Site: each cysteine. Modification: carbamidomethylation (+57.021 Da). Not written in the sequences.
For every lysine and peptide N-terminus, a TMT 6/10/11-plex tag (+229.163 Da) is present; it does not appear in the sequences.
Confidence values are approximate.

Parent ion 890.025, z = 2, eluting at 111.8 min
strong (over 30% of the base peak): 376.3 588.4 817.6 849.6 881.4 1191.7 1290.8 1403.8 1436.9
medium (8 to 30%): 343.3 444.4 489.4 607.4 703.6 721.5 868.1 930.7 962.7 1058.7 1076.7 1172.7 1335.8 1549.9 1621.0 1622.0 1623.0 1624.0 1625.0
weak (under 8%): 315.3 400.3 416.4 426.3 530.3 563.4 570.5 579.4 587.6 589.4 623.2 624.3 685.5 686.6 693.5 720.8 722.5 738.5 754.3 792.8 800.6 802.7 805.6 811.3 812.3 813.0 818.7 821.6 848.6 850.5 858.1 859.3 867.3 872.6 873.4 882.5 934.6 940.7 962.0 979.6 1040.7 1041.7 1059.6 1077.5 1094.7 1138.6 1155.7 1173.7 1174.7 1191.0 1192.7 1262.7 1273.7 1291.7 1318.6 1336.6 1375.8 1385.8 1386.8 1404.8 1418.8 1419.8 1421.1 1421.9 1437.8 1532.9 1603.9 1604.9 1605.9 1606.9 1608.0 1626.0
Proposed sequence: LTYNQINDVIK
Certainty: almost certain, 99%
Intensity explained: 76%
Backbone bonds with an ion: 10 of 10
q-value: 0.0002
Peak assignments: 1191.7 is b8, 588.4 is y3, 881.4 is p-H2O(2+), 1403.8 is b10, 1436.9 is y10, 376.3 is y1, 817.6 is y5, 849.6 is b5, 1290.8 is b9, 1172.7 is y8, 962.7 is b6, 1335.8 is y9, 930.7 is y6, 489.4 is y2, 721.5 is b4, 703.6 is y4, 343.3 is b1, 1076.7 is b7, 444.4 is b2, 1058.7 is y7, 607.4 is b3, 1174.7 is b8-NH3, 1404.8 is b10 isotope, 1192.7 is b8 isotope, 821.6 is a5, 1041.7 is y7-NH3, 315.3 is a1, 579.4 is a3, 1437.8 is y10 isotope, 1386.8 is b10-NH3, 1419.8 is y10-NH3, 1155.7 is y8-NH3, 693.5 is a4, 850.5 is b5 isotope, 1291.7 is b9 isotope, 1040.7 is y7-H2O, 934.6 is a6, 1273.7 is b9-NH3, 800.6 is y5-NH3, 426.3 is b2-H2O, 1375.8 is a10, 722.5 is b4 isotope, 1077.5 is b7 isotope, 1336.6 is y9 isotope, 686.6 is y4-NH3, 416.4 is a2, 818.7 is y5 isotope, 1385.8 is b10-H2O

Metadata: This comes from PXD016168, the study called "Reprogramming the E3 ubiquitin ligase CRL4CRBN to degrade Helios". Biological source: Homo sapiens. Sample details: run type: fraction series; strain: Jurkat; material: cells; health: T-cell acute lymphoblastic leukemia cell line; time: 4 hours; tmt channels: vehicle (DMSO) x3, ALV1 1 µM, ALV2 1 µM; fraction: 23. Protease for the digest: trypsin. The fragmentation method was CID, and the measurements were made on Orbitrap Fusion Lumos. MS2 resolution: low (0.5 m/z tolerance).